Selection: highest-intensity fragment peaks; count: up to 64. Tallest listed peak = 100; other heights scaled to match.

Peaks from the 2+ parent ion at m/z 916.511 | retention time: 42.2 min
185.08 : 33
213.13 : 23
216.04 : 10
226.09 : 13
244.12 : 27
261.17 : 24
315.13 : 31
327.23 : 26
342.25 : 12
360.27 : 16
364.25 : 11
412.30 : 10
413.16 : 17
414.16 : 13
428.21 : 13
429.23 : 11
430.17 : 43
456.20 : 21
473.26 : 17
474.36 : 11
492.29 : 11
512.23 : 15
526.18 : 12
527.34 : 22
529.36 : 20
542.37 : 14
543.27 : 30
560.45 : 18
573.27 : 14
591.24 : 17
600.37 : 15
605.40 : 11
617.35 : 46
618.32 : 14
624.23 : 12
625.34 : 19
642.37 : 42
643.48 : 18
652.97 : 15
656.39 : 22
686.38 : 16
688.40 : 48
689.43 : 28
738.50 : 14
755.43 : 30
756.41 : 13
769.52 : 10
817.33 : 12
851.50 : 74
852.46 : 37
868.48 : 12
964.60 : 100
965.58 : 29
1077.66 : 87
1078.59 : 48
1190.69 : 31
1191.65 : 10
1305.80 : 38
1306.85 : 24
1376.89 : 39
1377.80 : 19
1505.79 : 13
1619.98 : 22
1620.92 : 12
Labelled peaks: y2 261.17; y3 360.27; y4 473.26; y5 560.45; y6 617.35; y7 688.40; y8 851.50; y9 964.60; y10 1077.66; y11 1190.69; y12 1305.80; y13 1376.89; y14 1505.79; y15 1619.98; b2 213.13; b3 327.23; b4 456.20; b5 527.34; b6 642.37; b7 755.43; b8 868.48; y2-NH3 244.12; y3-H2O 342.25; y5-H2O 542.37; y6-NH3 600.37; b6-NH3 625.34; b7-NH3 738.50; a2 185.08; a4 428.21; y6 M+1 618.32; b6 M+1 643.48; y7 M+1 689.43; b7 M+1 756.41; y8 M+1 852.46; y9 M+1 965.58; y10 M+1 1078.59; y11 M+1 1191.65; y12 M+1 1306.85; y13 M+1 1377.80; y15 M+1 1620.92
Leading candidate: IVNEADIIIYAGSLVNK
Match confidence: 99%
Elemental formula: C83H138N20O26 | Theoretical neutral mass: 1831.0091 Da | Matched intensity: 75% | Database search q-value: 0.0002

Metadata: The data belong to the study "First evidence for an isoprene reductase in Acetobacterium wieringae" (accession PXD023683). The sample: organism: enrichment culture (Acetobacterium wieringae and Comamonas sp.); material: cells; medium: H2/bicarbonate minimal medium; treatment: isoprene; time: 10 days. Digestion was done with trypsin. Instrument = Orbitrap Fusion Lumos; fragmentation = HCD. Expect fragment mass errors of up to 0.5 m/z.